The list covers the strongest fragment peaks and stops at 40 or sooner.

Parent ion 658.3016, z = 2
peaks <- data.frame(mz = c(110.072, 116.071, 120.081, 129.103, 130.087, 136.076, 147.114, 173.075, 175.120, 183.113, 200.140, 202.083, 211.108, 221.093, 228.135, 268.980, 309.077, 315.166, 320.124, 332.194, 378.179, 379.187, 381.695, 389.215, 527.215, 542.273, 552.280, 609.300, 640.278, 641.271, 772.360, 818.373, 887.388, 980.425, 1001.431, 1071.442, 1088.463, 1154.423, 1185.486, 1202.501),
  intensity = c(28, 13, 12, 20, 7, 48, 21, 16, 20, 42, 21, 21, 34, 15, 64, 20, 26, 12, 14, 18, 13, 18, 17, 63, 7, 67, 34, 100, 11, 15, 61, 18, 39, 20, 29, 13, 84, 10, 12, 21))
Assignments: y1 at 147.114; y3 at 332.194; y4 at 389.215; y5 at 552.280; y6 at 609.300; y7 at 772.360; y8 at 887.388; y9 at 1001.431; y10 at 1088.463; y11 at 1202.501; b2 at 228.135; b3 at 315.166; y1-H2O at 129.103; y1-NH3 at 130.087; y10-NH3 at 1071.442; y11-NH3 at 1185.486; b2-NH3 at 211.108; b5-NH3 at 527.215; a2 at 200.140; int(NS) at 202.083; int(YG) at 221.093; imm. Y at 136.076
Interpretation: LNSNDYGYGGQK
Confidence: 99%
Other possibilities: nothing close
Mods: none
Chemical formula: C56H82N16O21
Calculated mass: 1314.5840 Da
Source protein: Far upstream element-binding protein 1 (FUBP1, Q96AE4)
Position in protein: 53-64

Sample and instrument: Sampled organism(s): Homo sapiens. Note that fragmentation was by HCD.